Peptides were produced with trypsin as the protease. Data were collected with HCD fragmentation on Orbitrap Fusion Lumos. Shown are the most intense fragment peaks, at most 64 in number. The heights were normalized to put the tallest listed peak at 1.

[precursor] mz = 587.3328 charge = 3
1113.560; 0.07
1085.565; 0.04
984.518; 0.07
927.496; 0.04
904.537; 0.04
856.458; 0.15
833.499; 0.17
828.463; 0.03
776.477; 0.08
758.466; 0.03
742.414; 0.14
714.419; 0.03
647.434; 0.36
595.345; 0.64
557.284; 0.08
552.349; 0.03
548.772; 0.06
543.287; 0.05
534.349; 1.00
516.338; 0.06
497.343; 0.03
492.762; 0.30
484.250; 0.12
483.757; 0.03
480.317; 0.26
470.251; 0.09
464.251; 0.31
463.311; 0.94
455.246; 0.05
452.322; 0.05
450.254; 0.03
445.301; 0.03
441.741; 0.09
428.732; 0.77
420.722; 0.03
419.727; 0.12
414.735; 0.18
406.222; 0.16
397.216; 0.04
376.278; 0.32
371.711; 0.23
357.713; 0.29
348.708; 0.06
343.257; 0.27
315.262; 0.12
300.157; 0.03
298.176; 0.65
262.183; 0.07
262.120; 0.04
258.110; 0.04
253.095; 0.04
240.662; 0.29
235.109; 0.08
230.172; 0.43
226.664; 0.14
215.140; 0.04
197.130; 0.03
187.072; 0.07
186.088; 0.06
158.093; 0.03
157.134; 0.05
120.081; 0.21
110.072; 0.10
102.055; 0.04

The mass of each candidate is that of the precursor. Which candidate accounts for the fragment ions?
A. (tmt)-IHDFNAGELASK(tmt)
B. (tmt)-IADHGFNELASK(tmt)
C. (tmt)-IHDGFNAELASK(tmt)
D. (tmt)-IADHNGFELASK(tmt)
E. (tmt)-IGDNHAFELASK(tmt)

(tmt)-IHDFNAGELASK(tmt), option A. Matched b and y ions: 22 for A, 10 for B, 14 for C, 10 for D and 10 for E.

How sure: 99%
Matched peaks: y3 (534.349); y2 (463.311); b5^2+ (428.732); b3^2+ (298.176); b3 (595.345); cleaved tag (230.172); y4 (647.434); y1 (376.278); b6^2+ (464.251); b7^2+ (492.762); b2^2+ (240.662); b1 (343.257); b2 (480.317); b4^2+ (371.711); immonium F (120.081); y6 (833.499); b5 (856.458); b4 (742.414); b7-NH3^2+ (484.250); b5-H2O^2+ (419.727); a1 (315.262); immonium H (110.072); b8^2+ (557.284); y5 (776.477); b8 (1113.560); b7 (984.518); internal-GE (187.072); internal-NA (186.088); y3-H2O (516.338); b8-NH3^2+ (548.772); a2 (452.322); b6-H2O^2+ (455.246); b6 (927.496); internal-HD (253.095); a8 (1085.565); internal-AGE (258.110); immonium E (102.055); y7 (904.537); internal-FN (262.120); a4 (714.419); internal-GEL (300.157); y2-H2O (445.301); b7-H2O^2+ (483.757); internal-NA-CO (158.093); y5-H2O (758.466); a5 (828.463)